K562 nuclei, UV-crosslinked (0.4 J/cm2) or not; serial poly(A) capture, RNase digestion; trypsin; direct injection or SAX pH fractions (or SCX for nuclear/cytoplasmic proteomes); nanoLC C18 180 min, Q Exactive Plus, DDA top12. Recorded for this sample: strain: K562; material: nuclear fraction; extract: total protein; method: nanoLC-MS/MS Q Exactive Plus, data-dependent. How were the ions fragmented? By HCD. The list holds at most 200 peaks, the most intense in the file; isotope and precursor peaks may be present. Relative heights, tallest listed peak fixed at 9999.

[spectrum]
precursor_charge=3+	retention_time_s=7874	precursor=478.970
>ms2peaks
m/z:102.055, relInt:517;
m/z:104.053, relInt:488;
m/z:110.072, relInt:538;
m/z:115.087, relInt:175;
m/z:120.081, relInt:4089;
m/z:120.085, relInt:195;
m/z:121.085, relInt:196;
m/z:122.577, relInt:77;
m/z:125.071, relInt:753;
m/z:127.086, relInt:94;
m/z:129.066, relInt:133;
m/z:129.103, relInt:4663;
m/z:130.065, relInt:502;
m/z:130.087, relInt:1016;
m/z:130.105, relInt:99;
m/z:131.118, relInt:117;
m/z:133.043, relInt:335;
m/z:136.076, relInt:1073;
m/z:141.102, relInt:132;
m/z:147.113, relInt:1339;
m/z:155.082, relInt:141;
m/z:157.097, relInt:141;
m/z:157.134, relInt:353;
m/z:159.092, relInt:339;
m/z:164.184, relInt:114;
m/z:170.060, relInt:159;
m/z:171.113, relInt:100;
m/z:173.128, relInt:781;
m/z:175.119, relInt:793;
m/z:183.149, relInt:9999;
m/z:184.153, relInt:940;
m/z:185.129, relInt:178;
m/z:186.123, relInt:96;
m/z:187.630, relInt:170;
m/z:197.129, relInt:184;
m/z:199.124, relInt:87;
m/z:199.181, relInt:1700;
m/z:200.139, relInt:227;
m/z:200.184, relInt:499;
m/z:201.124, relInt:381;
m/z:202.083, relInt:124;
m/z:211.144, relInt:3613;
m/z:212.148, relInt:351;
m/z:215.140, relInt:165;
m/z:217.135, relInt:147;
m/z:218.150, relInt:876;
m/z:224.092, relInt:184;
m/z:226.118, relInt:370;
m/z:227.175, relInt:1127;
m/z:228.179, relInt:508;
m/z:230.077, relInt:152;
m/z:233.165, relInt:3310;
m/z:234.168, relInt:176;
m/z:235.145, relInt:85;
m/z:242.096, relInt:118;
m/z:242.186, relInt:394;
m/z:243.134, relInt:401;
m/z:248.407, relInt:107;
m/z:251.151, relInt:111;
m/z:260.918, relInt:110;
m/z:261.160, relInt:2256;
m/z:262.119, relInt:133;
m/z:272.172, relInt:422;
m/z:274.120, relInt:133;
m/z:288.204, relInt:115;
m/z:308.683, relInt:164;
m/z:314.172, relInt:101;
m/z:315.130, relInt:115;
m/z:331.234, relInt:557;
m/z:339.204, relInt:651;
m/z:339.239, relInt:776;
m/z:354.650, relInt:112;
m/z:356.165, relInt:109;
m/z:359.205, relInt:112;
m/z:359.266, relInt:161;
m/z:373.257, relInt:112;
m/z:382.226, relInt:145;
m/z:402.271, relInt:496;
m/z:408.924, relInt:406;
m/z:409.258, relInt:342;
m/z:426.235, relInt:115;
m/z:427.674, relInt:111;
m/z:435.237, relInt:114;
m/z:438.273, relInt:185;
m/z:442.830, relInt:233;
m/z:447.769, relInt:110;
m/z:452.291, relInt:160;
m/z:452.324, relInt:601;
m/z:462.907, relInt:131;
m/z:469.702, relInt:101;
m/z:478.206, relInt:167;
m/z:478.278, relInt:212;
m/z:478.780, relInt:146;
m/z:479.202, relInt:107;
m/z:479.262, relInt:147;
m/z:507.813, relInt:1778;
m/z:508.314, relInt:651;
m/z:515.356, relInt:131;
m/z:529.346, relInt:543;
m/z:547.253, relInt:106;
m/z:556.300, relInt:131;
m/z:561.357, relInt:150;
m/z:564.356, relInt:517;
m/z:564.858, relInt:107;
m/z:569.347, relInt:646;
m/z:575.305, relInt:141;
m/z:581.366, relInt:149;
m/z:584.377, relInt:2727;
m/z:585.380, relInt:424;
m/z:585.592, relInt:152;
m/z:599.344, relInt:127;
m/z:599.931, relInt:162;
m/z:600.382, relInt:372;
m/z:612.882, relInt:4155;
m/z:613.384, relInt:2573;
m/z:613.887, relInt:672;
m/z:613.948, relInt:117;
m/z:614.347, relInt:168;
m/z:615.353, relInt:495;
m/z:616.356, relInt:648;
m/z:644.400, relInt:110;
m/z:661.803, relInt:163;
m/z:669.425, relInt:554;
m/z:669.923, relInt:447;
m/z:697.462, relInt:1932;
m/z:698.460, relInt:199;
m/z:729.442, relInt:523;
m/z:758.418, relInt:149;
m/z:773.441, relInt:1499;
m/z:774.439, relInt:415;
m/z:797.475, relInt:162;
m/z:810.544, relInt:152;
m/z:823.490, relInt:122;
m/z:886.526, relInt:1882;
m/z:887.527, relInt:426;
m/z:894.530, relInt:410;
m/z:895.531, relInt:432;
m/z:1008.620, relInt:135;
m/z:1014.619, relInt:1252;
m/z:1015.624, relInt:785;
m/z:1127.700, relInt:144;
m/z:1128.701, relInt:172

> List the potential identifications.
1) PLPLKIEELALAK (0.99)

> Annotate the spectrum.
imm. E 102.055
y(1)-H2O 129.103
y(1)-NH3 130.087
y(1)-H2O M+1 130.105
y(1) 147.113
int. LA-CO 157.134
a(2) 183.149
a(2) M+1 184.153
int. LA 185.129
y(2)-H2O 200.139
y(2)-NH3 201.124
b(2) 211.144
b(2) M+1 212.148
int. IE-CO 215.140
y(2) 218.150
int. LK 242.186
int. IE 243.134
int. ELA 314.172
y(3) 331.234
int. PLK 339.239
y(4) 402.271
y(11)^3+ 408.924
y(11)^3+ M+1 409.258
int. LPLK 452.324
y(9)^2+ 507.813
y(9)^2+ M+1 508.314
y(5) 515.356
y(10)^2+ 564.356
y(10)^2+ M+1 564.858
int. PLKIE 581.366
y(11)^2+ 612.882
y(11)^2+ M+1 613.384
y(11)^2+ M+2 613.887
y(6) 644.400
y(12)^2+ 669.425
y(12)^2+ M+1 669.923
y(7) 773.441
y(7) M+1 774.439
y(8) 886.526
y(8) M+1 887.527
y(9) 1014.619
y(9) M+1 1015.624
y(10) 1127.700
y(10) M+1 1128.701